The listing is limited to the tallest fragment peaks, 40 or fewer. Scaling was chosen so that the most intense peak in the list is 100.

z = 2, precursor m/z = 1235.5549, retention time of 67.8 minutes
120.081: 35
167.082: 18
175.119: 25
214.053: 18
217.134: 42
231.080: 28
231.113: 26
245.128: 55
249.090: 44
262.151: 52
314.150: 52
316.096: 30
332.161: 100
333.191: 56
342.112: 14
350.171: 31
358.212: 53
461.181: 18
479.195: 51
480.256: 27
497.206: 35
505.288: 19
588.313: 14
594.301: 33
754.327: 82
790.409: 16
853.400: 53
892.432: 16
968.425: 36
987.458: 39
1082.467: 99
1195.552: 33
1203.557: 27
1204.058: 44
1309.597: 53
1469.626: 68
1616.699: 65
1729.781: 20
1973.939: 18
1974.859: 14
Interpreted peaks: y1 at 175.119, y2 at 262.151, y3 at 333.191, y4 at 480.256, y5 at 594.301, y6 at 754.327, y7 at 853.400, y8 at 968.425, y9 at 1082.467, y10 at 1195.552, y11 at 1309.597, y12 at 1469.626, y13 at 1616.699, y14 at 1729.781, y16^2+ at 987.458, b3 at 350.171, b4 at 497.206, b2-H2O at 231.113, b3-H2O at 332.161, b4-H2O at 479.195, b7-CH4SO at 790.409, precursor-CH4SO^2+ at 1203.557, int(PF-CO) at 217.134, int(TM(+15.99)-H2O) at 231.080, int(PF) at 245.128, int(TM(+15.99)) at 249.090, int(PFL) at 358.212, F immonium at 120.081, precursor-CH4SO^2+ isotope at 1204.058
Sequence: FTTM(+15.99)PFLFC(+57.02)NINDVC(+57.02)NFASR - 99%
Modifications: oxidation on M4, carbamidomethylation on C9 and carbamidomethylation on C15; Chemical formula: C109H160N28O32S3; Error: +1.5 ppm; Cleavages seen: 16 of 19; Protein: Collagen IV NC1 domain-containing protein (COL4A3, A0ABI7ZXJ9); Residues: 1497-1516; Precursor neutral mass: 2469.095 Da; Order not fixed by the main ion series: F1-T3, P5-F6

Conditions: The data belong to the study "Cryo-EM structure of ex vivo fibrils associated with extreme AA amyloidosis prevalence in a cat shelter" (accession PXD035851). Sample: Felis catus. AA amyloid fibrils were extracted post-mortem from the kidney of a domestic short hair cat that died of renal failure in a shelter with high AA amyloidosis prevalence. The fibril extract was analysed by cryo-EM for structure and by LC-MS/MS to identify the fibril protein (serum amyloid A). There is a single proteomics run and no comparison groups. Sample conditions: strain: domestic short hair; material: kidney; health: AA amyloidosis with renal failure; setting: animal shelter. The sample was digested using trypsin. For these measurements the instrument was Q Exactive and fragmentation was done by HCD.